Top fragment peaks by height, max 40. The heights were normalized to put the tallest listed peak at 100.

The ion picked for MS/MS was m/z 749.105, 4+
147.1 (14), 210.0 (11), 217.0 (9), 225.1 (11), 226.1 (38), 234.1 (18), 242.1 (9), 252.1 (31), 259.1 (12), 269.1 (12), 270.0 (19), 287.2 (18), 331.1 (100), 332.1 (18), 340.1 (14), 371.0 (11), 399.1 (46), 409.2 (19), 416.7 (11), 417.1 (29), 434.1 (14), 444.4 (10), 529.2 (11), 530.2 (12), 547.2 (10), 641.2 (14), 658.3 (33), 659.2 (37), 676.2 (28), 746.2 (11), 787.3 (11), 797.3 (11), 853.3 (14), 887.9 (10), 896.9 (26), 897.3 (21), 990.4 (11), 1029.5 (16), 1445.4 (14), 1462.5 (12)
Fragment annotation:
y1	147.1
y2	234.1
y3	331.1
y4	444.4
y6	659.2
y7	787.3
y9	1029.5
y15++	853.3
y16++	896.9
y18++	990.4
b2	287.2
b3	434.1
b4	547.2
b5	676.2
y2-NH3	217.0
y16-H2O++	887.9
b2-H2O	269.1
b2-NH3	270.0
b3-NH3	417.1
b4-H2O	529.2
b4-NH3	530.2
b5-H2O	658.3
a2	259.1
Sequence: [+57.0215]-QTFLEPQNSVSSEETDDNKQNTLPSK, probability 70%
Precursor neutral mass: 2992.391 Da

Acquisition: Protein cleavage by trypsin. The technique used to fragment the peptides was HCD. Fragment tolerance: 0.5 m/z.